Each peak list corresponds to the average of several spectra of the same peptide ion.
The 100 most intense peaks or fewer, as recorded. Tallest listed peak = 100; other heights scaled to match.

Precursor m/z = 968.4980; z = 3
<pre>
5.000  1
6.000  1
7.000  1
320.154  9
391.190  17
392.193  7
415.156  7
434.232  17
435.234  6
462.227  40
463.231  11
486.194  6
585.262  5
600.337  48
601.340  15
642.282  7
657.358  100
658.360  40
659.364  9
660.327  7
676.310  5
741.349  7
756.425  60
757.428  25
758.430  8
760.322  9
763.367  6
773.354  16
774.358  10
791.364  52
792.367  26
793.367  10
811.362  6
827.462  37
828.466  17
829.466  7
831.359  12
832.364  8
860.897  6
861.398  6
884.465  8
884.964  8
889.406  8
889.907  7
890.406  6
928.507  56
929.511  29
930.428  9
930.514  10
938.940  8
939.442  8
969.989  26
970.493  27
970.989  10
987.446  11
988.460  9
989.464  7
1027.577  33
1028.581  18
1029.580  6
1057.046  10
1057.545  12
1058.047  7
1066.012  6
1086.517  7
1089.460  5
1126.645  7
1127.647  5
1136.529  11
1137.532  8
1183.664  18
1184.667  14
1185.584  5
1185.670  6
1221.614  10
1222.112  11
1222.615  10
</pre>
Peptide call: GVYAAPTMPFTPGMEAVGVVTAVGPGLTGR
How sure: 90%
PTMs: none
Molecular formula: C130H207N33O38S2
Bonds covered: 14 of 29
Order taken from the database: G1-Y3, P6-T7, P9-T11, P12-V17, P25-R30
Fragment matches: 657.36 = y7, 756.43 = y8, 928.51 = y10, 791.36 = b8, 600.34 = y6, 462.23 = b5, 658.36 = y7 isotope, 827.46 = y9, 1027.58 = y11, 929.51 = y10 isotope, 792.37 = b8 isotope, 757.43 = y8 isotope, 1183.66 = y13, 1028.58 = y11 isotope, 434.23 = a5, 391.19 = b4, 828.47 = y9 isotope, 773.35 = b8-H2O, 601.34 = y6 isotope, 1184.67 = y13 isotope, 1057.55 = y22++ isotope, 463.23 = b5 isotope, 1136.53 = b11, 1222.11 = y25++ isotope, 1221.61 = y25++, 1057.05 = y22++, 1222.62 = y25++ 2nd isotope, 774.36 = b8-H2O isotope, 930.51 = y10 2nd isotope, 793.37 = b8 2nd isotope, 659.36 = y7 2nd isotope, 320.15 = b3, 884.47 = y19++, 884.96 = y19++ isotope, 758.43 = y8 2nd isotope, 1137.53 = b11 isotope, 660.33 = b7, 415.16 = internal PGME, 1058.05 = y22++ 2nd isotope, 392.19 = b4 isotope, 829.47 = y9 2nd isotope, 1126.65 = y12, 1029.58 = y11 2nd isotope, 763.37 = a8, 435.23 = a5 isotope, 486.19 = internal PGMEA, 1185.67 = y13 2nd isotope, 585.26 = internal PGMEAV, 1127.65 = y12 isotope

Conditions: Organism of origin: Zea mays. Tandem mass spectra were obtained by CID.